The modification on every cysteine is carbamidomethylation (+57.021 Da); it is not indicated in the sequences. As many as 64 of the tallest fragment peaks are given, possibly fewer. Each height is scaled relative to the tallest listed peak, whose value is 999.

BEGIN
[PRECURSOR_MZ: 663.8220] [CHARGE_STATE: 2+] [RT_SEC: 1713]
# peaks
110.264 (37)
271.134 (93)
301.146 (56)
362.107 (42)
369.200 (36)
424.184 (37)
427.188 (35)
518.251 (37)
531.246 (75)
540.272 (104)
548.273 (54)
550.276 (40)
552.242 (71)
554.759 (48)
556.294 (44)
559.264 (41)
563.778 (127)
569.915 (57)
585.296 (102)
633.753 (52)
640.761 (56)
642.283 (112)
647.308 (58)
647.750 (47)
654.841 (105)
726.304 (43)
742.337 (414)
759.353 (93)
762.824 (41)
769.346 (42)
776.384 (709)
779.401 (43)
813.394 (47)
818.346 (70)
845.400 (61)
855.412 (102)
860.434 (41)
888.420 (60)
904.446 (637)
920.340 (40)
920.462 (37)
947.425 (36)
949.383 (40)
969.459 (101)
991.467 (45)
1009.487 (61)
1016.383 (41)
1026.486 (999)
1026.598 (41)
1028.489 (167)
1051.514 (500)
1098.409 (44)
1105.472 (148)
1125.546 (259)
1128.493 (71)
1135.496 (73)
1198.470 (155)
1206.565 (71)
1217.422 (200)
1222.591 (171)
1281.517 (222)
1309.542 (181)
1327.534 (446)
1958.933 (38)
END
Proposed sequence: NSVGNITDTMFK
P(correct): 60%
What each peak is:
  742.337 y_6
  855.412 y_7
  969.459 y_8
  1026.486 y_9
  1125.546 y_10
  301.146 b_3
  585.296 b_6
  554.759 y_10-NH3++

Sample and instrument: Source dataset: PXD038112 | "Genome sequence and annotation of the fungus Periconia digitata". Derived from Periconia digitata. Sample conditions: strain: Y3 (CNCM I-4278); material: mycelium. Digestion protease: trypsin. Instrument used: timsTOF Pro.